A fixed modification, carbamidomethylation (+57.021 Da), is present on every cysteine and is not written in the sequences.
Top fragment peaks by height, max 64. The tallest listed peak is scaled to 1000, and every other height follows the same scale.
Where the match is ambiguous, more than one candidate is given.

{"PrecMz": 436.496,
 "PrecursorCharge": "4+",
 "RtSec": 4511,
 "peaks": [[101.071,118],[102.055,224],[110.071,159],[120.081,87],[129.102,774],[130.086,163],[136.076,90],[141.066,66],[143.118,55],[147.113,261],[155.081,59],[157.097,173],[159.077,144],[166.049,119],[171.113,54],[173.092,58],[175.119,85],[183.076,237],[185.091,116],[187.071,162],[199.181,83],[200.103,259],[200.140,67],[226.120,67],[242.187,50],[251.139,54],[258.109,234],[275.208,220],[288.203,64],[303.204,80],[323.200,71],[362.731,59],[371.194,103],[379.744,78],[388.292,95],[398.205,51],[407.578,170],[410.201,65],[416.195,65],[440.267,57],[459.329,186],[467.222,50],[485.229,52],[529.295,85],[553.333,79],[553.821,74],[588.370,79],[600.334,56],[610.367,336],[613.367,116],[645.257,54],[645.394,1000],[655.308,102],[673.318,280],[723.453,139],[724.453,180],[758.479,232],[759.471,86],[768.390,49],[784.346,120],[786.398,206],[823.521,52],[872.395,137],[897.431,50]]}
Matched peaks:
147.113 → y(1)+ +K
275.208 → y(2)+ +K
388.292 → y(3)+ +I
459.329 → y(4)+ +A
588.370 → y(5)+ +E
645.394 → y(6)+ +G
323.200 → y(6)++
758.479 → y(7)+ +I
379.744 → y(7)++
200.103 → b(2)+ +AQ
129.102 → y(1)-H2O+
130.086 → y(1)-NH3+
183.076 → b(2)-NH3+
655.308 → b(7)-NH3+
258.109 → int. GEA
371.194 → int. IGEA
101.071 → imm. Q
102.055 → imm. E
Peptide candidates:
#1 AQGEAKSAELIGEAIKK (secure)
Chemical formula: C75H131N21O26
Calculated monoisotopic mass: 1741.9574 Da
Cleavages seen: 8 of 16
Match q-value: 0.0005
Taxon: Saccharomyces cerevisiae
Neutral mass: 1741.955 Da

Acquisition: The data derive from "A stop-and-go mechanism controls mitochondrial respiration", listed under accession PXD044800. The sample derives from Saccharomyces cerevisiae. The peptides result from digestion with trypsin. The instrument was Orbitrap Exploris 480.